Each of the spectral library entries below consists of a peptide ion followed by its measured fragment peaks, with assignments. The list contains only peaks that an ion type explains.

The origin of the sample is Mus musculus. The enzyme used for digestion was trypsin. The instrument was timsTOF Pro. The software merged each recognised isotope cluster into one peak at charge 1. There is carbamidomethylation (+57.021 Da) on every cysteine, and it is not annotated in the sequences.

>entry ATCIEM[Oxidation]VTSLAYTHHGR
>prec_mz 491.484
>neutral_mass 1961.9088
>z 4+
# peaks
246.126 = 0.067 [int. CI-CO]
274.120 = 0.075 [int. CI]
369.198 = 0.243 [y3]
390.170 = 0.052 [int. IEM[Oxidation]]
469.239 = 0.066 [y8-NH3^2+]
506.256 = 0.251 [y4]
575.248 = 0.264 [b5]
607.303 = 0.494 [y5]
686.330 = 0.055 [y12-NH3^2+]
704.276 = 0.096 [b6-H2O]
722.281 = 0.138 [b6]
759.358 = 0.070 [y13^2+]
770.367 = 0.557 [y6]
841.404 = 1.000 [y7]
1041.515 = 0.331 [y9]
1124.548 = 0.065 [y10-H2O]
1142.568 = 0.416 [y10]
1241.628 = 0.086 [y11]
Posterior probability: 99%

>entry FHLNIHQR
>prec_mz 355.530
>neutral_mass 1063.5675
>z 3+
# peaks
251.150 = 0.177 [int. HL]
266.125 = 0.094 [int. HQ]
285.133 = 0.219 [b2]
286.152 = 0.114 [y2-NH3]
303.176 = 0.277 [y2]
365.191 = 0.171 [int. HLN]
398.217 = 0.230 [b3]
423.208 = 0.220 [y3-NH3]
440.235 = 0.753 [y3]
450.743 = 0.066 [y7-NH3^2+]
478.276 = 0.151 [int. HLNI]
484.264 = 0.077 [a4]
495.233 = 0.049 [b4-NH3]
512.259 = 0.125 [b4]
536.289 = 0.054 [y4-NH3]
553.318 = 0.243 [y4]
625.339 = 0.094 [b5]
650.333 = 0.095 [y5-NH3]
667.362 = 1.000 [y5]
763.420 = 0.033 [y6-NH3]
780.445 = 0.537 [y6]
Posterior probability: 99%

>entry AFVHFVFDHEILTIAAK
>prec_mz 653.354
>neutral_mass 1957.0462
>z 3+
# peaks
219.113 = 0.055 [b2]
289.187 = 0.065 [y3]
384.204 = 0.044 [int. FVH]
402.268 = 0.108 [y4]
455.238 = 0.123 [b4]
503.317 = 0.080 [y5]
602.306 = 0.143 [b5]
615.289 = 0.316 [b10^2+]
616.400 = 0.268 [y6]
729.485 = 0.267 [y7]
778.896 = 0.068 [b13^2+]
858.530 = 0.181 [y8]
963.472 = 0.101 [b8]
995.588 = 0.168 [y9]
1072.534 = 0.187 [a9]
1100.529 = 0.243 [b9]
1211.547 = 0.056 [b10-H2O]
1257.683 = 0.144 [y11]
1314.658 = 0.080 [a11]
1342.656 = 0.352 [b11]
1356.745 = 0.127 [y12]
1455.740 = 0.262 [b12]
1503.817 = 0.438 [y13]
1538.773 = 0.418 [b13-H2O]
1622.859 = 0.060 [y14-H2O]
1640.874 = 0.783 [y14]
1651.860 = 0.065 [b14-H2O]
1739.949 = 0.177 [y15]
1958.049 = 1.000 [parent]
Posterior probability: 99%

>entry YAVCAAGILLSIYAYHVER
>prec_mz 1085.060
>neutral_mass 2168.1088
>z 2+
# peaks
303.112 = 0.018 [int. CAA]
334.172 = 0.016 [b3]
402.181 = 0.014 [int. AVCA]
403.231 = 0.024 [y3]
494.201 = 0.016 [b4]
540.288 = 0.035 [y4]
565.246 = 0.033 [b5]
636.278 = 0.051 [b6]
693.303 = 0.041 [b7]
703.352 = 0.059 [y5]
774.384 = 0.017 [y6]
778.388 = 0.024 [a8]
806.385 = 0.122 [b8]
919.469 = 0.097 [b9]
937.447 = 0.090 [y7]
1003.525 = 0.011 [y18^2+]
1032.555 = 0.019 [b10]
1050.532 = 0.018 [y8]
1119.589 = 0.015 [b11]
1137.562 = 0.066 [y9]
1250.651 = 0.043 [y10]
1363.731 = 0.028 [y11]
1533.836 = 0.012 [y13]
1675.915 = 0.018 [y15]
1835.948 = 0.047 [y16]
1935.014 = 0.050 [y17]
2169.111 = 1.000 [parent]
Posterior probability: 99%